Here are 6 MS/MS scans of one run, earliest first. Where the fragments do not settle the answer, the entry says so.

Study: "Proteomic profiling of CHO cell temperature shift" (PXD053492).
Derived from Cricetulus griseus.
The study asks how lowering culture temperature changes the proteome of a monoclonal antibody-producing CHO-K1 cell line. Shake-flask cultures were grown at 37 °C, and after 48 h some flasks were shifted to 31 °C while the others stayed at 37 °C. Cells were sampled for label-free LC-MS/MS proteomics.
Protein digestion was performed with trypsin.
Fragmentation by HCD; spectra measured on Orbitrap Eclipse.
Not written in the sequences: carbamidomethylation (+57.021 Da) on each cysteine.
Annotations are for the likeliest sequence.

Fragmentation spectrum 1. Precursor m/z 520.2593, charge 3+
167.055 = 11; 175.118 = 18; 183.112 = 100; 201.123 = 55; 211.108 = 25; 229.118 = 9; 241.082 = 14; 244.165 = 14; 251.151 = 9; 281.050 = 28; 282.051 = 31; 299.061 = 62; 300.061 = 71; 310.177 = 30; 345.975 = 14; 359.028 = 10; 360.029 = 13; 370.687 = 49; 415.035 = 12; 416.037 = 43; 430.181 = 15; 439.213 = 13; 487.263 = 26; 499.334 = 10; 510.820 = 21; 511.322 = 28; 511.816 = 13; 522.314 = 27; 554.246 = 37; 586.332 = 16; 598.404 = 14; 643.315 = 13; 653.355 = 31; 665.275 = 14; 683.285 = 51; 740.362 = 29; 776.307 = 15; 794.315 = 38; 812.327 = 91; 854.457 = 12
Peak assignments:
y(1)	175.118
y(5)	487.263
y(6)	586.332
b(7)(2+)	430.181
Candidate: KRDDDNDLVASGPR as its M+1 isotope
Match confidence: 0.75
Close rivals: none

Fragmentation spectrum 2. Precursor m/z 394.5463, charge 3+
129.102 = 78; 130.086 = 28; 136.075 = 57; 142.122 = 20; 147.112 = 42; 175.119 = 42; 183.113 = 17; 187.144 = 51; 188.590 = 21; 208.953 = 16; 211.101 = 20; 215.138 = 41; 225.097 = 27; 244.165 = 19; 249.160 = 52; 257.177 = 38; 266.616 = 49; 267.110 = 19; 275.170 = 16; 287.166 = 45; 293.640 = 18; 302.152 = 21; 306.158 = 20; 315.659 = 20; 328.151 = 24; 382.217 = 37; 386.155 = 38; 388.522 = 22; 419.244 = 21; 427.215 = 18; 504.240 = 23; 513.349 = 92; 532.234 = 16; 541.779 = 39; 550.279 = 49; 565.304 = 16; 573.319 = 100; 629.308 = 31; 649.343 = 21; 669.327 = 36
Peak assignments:
y(1)	147.112
y(3)	275.170
y(5)	504.240
y(10)(2+)	541.779
b(5)	565.304
y(1)-18	129.102
y(1)-17	130.086
b(3)-18	306.158
Candidate: VSHLQLNN(+0.98)GAK
Match confidence: 0.95
Close rivals: VSHLQLN(+0.98)NGAK (confidence 0.05)
The doubt is over which residue is modified.
Chemical formula: C50H84N16O17
Cleavages seen: 5 of 10
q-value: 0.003
Protein: aldose reductase (Akr1b1, G3HH30)

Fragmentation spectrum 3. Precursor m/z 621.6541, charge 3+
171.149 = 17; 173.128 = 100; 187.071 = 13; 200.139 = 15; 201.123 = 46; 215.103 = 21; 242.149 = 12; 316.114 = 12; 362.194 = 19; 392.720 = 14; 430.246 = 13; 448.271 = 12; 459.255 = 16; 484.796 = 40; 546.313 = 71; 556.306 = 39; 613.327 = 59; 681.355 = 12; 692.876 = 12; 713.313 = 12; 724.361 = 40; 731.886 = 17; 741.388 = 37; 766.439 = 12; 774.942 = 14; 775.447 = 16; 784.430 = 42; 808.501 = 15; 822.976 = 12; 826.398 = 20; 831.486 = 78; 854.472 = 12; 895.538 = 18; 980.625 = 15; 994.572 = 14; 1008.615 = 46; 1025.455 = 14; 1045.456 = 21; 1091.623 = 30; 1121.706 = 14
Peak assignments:
y(3)	430.246
y(6)	784.430
y(6)(2+)	392.720
y(8)	994.572
y(9)	1091.623
y(9)(2+)	546.313
b(2)	215.103
int. DAE	316.114
Candidate: VDAEIEDPPIPEKPWK
Match confidence: 0.90
Close rivals: none
Chemical formula: C86H131N19O27
Cleavages seen: 5 of 15
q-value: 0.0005
Protein: SWI/SNF complex subunit SMARCC1 isoform X2 (Smarcc1, A0A8C2LFA2)

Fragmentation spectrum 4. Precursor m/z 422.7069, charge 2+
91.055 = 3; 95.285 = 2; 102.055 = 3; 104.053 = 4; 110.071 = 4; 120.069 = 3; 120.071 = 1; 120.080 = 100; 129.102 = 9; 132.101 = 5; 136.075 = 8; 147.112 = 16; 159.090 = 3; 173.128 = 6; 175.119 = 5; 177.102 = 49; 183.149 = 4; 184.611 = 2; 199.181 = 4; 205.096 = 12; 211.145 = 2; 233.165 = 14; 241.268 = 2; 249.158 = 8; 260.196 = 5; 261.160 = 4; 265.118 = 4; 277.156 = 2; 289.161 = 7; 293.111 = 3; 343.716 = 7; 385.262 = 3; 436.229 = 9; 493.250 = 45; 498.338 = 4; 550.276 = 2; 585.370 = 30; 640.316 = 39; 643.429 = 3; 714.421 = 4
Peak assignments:
y(1)	175.119
y(3)	289.161
y(4)	436.229
y(5)	493.250
y(6)	640.316
b(2)	205.096
a(2)	177.102
imm. F	120.080
Candidate: GFFGFGGR
Match confidence: 0.99
Close rivals: none
Chemical formula: C41H53N11O9
Cleavages seen: 5 of 7
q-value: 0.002
Protein: Proteasome subunit beta (Psmb5, G3HRD9)

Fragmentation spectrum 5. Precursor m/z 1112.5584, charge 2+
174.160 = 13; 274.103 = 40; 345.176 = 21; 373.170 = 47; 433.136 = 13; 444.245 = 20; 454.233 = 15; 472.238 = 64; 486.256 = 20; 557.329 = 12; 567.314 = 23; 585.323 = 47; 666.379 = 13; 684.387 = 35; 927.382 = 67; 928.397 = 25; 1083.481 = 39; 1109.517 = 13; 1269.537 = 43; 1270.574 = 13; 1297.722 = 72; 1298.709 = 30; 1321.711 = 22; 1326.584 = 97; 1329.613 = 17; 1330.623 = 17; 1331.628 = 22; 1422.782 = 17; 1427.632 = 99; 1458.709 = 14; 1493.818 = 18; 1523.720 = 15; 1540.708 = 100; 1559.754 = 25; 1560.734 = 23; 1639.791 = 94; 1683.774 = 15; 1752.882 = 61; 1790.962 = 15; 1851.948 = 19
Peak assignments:
y(9)	927.382
y(10)	1083.481
y(12)	1326.584
y(13)	1427.632
y(14)	1540.708
y(15)	1639.791
y(16)	1752.882
y(17)	1851.948
b(3)	274.103
b(4)	373.170
b(5)	472.238
b(6)	585.323
b(7)	684.387
b(12)	1297.722
b(5)-18	454.233
b(6)-18	567.314
b(7)-18	666.379
a(4)	345.176
a(5)	444.245
a(6)	557.329
Candidate: TGDVVIVLTGWRPGSGYTNTM
Match confidence: 0.90
Close rivals: none
Chemical formula: C98H154N26O31S
Cleavages seen: 9 of 20
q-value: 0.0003

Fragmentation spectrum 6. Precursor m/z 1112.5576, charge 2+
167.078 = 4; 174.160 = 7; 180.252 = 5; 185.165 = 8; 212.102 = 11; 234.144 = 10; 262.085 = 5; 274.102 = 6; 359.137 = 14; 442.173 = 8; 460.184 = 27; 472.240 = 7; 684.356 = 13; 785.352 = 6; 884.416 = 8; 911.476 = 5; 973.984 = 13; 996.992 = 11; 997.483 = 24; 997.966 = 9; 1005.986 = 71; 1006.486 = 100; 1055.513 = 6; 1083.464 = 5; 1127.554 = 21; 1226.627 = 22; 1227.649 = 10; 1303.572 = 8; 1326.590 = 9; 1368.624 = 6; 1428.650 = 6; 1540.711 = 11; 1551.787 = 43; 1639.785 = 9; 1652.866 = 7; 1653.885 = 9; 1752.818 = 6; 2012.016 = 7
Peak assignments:
y(2)	234.144
y(6)	684.356
y(8)	911.476
y(10)	1127.554
y(11)	1226.627
y(14)	1551.787
y(18)(2+)	1005.986
y(19)(2+)	1055.513
y(18)-64(2+)	973.984
y(18)-18(2+)	996.992
a(2)	185.165
int. PN	212.102
int. NM(+15.99)	262.085
int. PNM(+15.99)	359.137
int. PNM(+15.99)T	460.184
y(18)(2+) M+1	1006.486
Candidate: LVPNM(+15.99)TPEVVSEQVSSYLSK as its M+1 isotope
Match confidence: 0.85
Close rivals: none
Chemical formula: C97H159N23O34S
Cleavages seen: 8 of 19
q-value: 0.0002
Protein: Cytosolic non-specific dipeptidase (Cndp2, G3I692)